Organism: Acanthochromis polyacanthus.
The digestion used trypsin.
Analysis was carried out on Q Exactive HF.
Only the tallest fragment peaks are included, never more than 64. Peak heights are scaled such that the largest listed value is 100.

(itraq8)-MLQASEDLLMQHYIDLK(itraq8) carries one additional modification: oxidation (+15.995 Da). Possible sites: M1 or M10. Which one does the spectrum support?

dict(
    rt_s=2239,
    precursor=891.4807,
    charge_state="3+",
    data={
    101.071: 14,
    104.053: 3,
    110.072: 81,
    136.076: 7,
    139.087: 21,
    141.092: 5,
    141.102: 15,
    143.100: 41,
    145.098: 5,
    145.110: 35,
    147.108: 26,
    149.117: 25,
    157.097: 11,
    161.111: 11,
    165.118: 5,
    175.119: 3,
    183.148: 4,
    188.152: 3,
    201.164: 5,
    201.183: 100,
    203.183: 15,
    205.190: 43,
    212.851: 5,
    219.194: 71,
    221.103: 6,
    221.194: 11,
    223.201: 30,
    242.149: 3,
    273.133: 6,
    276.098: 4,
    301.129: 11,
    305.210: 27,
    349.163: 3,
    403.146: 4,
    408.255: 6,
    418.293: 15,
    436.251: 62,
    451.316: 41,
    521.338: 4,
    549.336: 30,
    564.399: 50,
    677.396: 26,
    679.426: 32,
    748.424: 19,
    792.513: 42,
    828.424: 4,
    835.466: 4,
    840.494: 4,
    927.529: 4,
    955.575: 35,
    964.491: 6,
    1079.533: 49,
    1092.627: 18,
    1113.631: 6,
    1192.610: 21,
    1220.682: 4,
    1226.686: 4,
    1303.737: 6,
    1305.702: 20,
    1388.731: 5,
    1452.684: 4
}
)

M10 accounts for b1 at 436.251, b2 at 549.336 and b7 at 1079.533, which M1 cannot do. (itraq8)-MLQASEDLLM(ox)QHYIDLK(itraq8), modified at M10.

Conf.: near certain, 99%
Fragment matches: {"101.071": "imm(Q)", "104.053": "imm(M)", "110.072": "imm(H)", "136.076": "imm(Y)", "242.149": "int. LQ", "273.133": "int. HY-28", "276.098": "int. M(ox)Q", "301.129": "int. HY", "305.210": "cleaved tag", "403.146": "int. ASED", "408.255": "a1", "436.251": "b1", "451.316": "y1", "521.338": "a2", "549.336": "b2", "564.399": "y2", "677.396": "b3", "679.426": "y3", "748.424": "b4", "792.513": "y4", "835.466": "b5", "955.575": "y5", "964.491": "b6", "1079.533": "b7", "1092.627": "y6", "1192.610": "b8", "1220.682": "y7", "1305.702": "b9", "1388.731": "b10-64"}